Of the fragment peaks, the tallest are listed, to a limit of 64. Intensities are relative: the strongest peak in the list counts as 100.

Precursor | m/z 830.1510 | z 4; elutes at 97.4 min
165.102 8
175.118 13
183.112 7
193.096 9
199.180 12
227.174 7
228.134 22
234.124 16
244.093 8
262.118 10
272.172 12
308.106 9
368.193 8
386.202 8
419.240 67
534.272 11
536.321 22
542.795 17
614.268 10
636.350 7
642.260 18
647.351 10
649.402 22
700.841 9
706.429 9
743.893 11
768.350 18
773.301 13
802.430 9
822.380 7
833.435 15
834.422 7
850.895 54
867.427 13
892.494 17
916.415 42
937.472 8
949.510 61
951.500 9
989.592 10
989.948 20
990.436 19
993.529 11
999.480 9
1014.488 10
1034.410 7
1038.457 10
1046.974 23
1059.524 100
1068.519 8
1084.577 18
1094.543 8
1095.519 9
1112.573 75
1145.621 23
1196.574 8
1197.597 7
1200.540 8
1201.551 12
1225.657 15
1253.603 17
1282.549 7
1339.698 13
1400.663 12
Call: LITHALGGEGYLNFMGNEFGHPEWLDFPR - 0.99
Explained intensity: 70% | Backbone bonds with an ion: 22 of 28
Peaks accounted for: y8 at 1059.524 | b11 at 1112.573 | y3 at 419.240 | b10 at 949.510 | y14 2+ at 850.895 | y15 2+ at 916.415 | y17 2+ at 1046.974 | b5 at 536.321 | int LN at 228.134 | b6 at 649.402 | y16 2+ at 989.948 | a11 at 1084.577 | b9 at 892.494 | y10 at 1253.603 | int NF-CO at 234.124 | b12 at 1225.657 | y6 at 833.435 | y1 at 175.118 | b13 at 1339.698 | a2 at 199.180 | y2 at 272.172 | y11 at 1400.663 | b14 2+ at 743.893 | y4 at 534.272 | y5 at 647.351 | int NF at 262.118 | y17-NH3 2+ at 1038.457 | b7 at 706.429 | y11 2+ at 700.841 | int NE at 244.093 | y9 at 1196.574 | y13 2+ at 822.380 | b2 at 227.174

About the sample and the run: Sample: Bos taurus. Experimental condition: material: anterior pituitary; time: 21 weeks of age. Proteins were subjected to digestion with trypsin. Run on Q Exactive HF, fragmented with HCD.